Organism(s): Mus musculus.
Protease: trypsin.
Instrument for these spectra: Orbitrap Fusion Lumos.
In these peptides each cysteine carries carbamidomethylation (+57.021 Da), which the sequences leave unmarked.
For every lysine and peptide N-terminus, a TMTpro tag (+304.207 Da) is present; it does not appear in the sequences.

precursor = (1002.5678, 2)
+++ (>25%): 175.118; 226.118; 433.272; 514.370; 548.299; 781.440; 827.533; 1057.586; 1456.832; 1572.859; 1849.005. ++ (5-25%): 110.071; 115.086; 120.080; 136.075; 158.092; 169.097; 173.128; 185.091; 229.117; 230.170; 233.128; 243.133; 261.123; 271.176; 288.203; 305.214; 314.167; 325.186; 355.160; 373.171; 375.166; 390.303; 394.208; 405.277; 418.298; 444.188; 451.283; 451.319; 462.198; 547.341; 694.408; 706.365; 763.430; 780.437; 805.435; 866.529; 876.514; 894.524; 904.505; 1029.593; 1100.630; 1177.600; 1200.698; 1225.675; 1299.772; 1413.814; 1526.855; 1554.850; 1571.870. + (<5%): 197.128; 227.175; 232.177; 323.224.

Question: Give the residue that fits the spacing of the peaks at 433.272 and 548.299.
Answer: The two peaks differ by 115.027; this matches asparagine (N) with deamidation, residue mass 115.027.

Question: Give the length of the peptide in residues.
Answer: Peptide length = 16 residues.

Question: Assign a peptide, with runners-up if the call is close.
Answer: QN(deam)GTVVGTDIAELLLR
Match probability: 0.99
Next best: -

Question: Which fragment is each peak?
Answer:
175.118 → y1
288.203 → y2
514.370 → y4
827.533 → y7
1100.630 → y10
1456.832 → y14
1571.870 → y15
433.272 → b1
548.299 → b2
706.365 → b4
805.435 → b5
904.505 → b6
1177.600 → b9
158.092 → y1-NH3
271.176 → y2-NH3
405.277 → a1
876.514 → a6
373.171 → N(deam)GTV internal
305.214 → intact tag

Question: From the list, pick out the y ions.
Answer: y1, y2, y4, y7, y10, y14 and y15.

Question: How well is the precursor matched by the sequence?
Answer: m/z calculated: 1002.5685. Resulting error: -0.7 ppm.

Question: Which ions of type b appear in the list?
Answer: b1, b2, b4, b5, b6 and b9.